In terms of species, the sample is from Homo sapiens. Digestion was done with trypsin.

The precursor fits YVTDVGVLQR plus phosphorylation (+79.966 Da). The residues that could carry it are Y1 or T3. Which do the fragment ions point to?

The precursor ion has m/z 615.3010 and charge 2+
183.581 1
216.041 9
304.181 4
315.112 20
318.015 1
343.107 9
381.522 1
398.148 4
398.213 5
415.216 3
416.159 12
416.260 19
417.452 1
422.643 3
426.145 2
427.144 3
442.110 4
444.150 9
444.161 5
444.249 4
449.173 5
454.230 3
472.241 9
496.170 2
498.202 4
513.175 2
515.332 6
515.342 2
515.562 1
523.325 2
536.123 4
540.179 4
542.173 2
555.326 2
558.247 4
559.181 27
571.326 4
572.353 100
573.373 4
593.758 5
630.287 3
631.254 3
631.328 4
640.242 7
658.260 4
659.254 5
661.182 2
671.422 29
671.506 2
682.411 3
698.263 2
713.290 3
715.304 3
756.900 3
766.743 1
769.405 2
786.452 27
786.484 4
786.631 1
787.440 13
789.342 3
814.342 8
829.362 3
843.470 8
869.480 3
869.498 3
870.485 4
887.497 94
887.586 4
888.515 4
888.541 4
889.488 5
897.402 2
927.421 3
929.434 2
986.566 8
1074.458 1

Ion(s) b2 at 343.107, y8 at 887.497 and y9 at 986.566: match for Y1, no match for T3. It is on Y1, making the peptide Y[Phospho]VTDVGVLQR.

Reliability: 0.99
Assignments: a1 = 216.04 | a2 = 315.11 | b2 = 343.11 | a3 = 416.16 | y3 = 416.26 | b3-H2O = 426.15 | b3 = 444.15 | y8²⁺ = 444.25 | y4 = 515.33 | y5-NH3 = 555.33 | b4 = 559.18 | y5 = 572.35 | b5-H2O = 640.24 | y6 = 671.42 | y7 = 786.45 | b7 = 814.34 | y8-H2O = 869.48 | y8-H2O+i = 870.49 | y8 = 887.50 | b8 = 927.42 | y9 = 986.57